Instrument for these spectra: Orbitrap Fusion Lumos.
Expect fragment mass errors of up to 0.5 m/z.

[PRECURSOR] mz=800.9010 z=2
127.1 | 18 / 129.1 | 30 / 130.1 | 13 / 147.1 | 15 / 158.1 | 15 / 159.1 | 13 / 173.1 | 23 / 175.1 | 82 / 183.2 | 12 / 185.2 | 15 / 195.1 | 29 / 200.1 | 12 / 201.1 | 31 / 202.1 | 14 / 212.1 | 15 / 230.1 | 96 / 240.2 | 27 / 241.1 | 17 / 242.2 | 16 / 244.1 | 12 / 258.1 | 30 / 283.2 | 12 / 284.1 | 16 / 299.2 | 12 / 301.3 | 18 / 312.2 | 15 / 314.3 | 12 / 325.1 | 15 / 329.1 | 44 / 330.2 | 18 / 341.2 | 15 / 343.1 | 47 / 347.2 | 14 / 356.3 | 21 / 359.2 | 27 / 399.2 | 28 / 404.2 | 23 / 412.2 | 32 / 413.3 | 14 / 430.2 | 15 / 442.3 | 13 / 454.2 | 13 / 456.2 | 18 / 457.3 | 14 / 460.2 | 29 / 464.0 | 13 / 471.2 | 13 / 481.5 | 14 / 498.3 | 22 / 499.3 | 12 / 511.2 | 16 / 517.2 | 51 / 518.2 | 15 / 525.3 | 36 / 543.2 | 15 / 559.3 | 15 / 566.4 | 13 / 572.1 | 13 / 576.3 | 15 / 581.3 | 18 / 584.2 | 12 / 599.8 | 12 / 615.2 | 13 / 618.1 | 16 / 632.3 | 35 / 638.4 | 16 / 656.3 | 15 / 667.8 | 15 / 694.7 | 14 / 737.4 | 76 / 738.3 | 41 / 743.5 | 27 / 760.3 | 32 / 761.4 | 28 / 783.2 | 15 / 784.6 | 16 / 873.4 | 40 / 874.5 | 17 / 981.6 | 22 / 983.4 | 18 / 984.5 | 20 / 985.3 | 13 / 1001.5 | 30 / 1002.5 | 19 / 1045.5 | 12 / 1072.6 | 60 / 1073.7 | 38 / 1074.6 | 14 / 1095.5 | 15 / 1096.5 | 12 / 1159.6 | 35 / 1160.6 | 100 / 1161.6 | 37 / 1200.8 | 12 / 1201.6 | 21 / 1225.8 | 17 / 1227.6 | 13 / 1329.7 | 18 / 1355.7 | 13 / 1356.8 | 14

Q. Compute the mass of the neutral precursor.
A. The calculation (m/z − 1.00728) × 2 returns 1599.787 Da.

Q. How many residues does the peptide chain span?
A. A total of 13 residues.

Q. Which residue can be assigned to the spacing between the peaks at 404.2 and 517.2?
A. A residue mass of 113.1, that of leucine or isoleucine (L/I), matches the observed gap of 113.0.

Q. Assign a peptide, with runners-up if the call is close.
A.
1) TQEK(ac)AQLQDLNDR 99%

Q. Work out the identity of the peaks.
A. 175.1 = y1, 212.1 = b2-H2O, 230.1 = b2, 341.2 = b3-H2O, 359.2 = b3, 404.2 = y3, 511.2 = b4-H2O, 517.2 = y4, 518.2 = y4 iso1, 615.2 = y5-NH3, 632.3 = y5, 760.3 = y6, 873.4 = y7, 874.5 = y7 iso1, 984.5 = y8-NH3, 985.3 = y8-NH3 iso1, 1001.5 = y8, 1002.5 = y8 iso1, 1072.6 = y9, 1073.7 = y9 iso1

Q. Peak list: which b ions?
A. b2 and b3.